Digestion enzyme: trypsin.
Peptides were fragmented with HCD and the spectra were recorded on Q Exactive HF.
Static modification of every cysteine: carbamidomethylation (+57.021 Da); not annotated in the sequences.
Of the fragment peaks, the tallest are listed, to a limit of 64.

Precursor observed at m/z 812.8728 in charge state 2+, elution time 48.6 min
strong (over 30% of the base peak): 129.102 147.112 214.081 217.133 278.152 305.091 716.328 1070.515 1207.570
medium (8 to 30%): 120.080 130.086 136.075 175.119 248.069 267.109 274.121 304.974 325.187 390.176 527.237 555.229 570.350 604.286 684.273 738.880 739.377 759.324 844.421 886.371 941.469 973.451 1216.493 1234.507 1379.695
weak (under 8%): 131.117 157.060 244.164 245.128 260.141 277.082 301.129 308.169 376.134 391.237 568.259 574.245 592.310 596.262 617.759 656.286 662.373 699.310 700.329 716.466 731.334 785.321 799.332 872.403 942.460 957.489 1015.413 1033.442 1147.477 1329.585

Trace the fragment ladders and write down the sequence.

Since the precursor at m/z 812.8728 has charge 2+, its neutral mass is 1623.731 Da.

Beginning at water plus a proton (19.018), read the y ions from the C-terminus:
y1 147.112: +128.094 = K
y2 278.152: +131.040 = M
y3 391.237: +113.085 = L/I
y5 592.310: +201.073 = a mass that would fit N + S
y6 739.377: +147.067 = F
y8 941.469: +202.092 = a mass that would fit A + M, or T + T
y9 1070.515: +129.046 = E
y10 1207.570: +137.055 = H
Going from the last y ion to the whole peptide (MH+): 417.17 = an unread stretch

b ions: N-terminus first, starting mass one proton (1.007):
b2 248.069: +247.062 = a mass that would fit C(+57.02) + S
b3 305.091: +57.022 = G
b5 555.229: +250.138 = a mass that would fit H + L/I
b6 684.273: +129.044 = E
b7 785.321: +101.048 = T
b8 886.371: +101.050 = T
b9 1033.442: +147.071 = F
b10 1147.477: +114.035 = N
b11 1234.507: +87.030 = S
Whole peptide (MH+, less water) minus the last b ion: 372.22 = an unread stretch

From b 305.091, y 1207.570 and the neutral mass: 113.08 = L/I

Reading, N- to C-terminus: <gap 247.062>GLHETTFNSLMK (unresolved stretches are given as masses). Any L could be I.

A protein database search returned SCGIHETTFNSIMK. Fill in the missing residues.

247.062 Da is SC[Carbamidomethyl], whose residues add up to 247.063.
Its calculated mass is 1623.739 Da, and the precursor gives 1623.731.

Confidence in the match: near certain
Peaks accounted for:
| m/z | ion |
|---|---|
| 147.11 | y1 |
| 278.15 | y2 |
| 391.24 | y3 |
| 592.31 | y5 |
| 739.38 | y6 |
| 941.47 | y8 |
| 1070.52 | y9 |
| 1207.57 | y10 |
| 604.29 | y10^2+ |
| 248.07 | b2 |
| 305.09 | b3 |
| 555.23 | b5 |
| 684.27 | b6 |
| 785.32 | b7 |
| 886.37 | b8 |
| 1033.44 | b9 |
| 1147.48 | b10 |
| 574.25 | b10^2+ |
| 1234.51 | b11 |
| 617.76 | b11^2+ |
| 129.10 | y1-H2O |
| 130.09 | y1-NH3 |
| 260.14 | y2-H2O |
| 1216.49 | b11-H2O |
| 1329.59 | b12-H2O |
| 527.24 | a5 |
| 267.11 | internal-HE |
| 308.17 | internal-GIH |
| 120.08 | immonium F |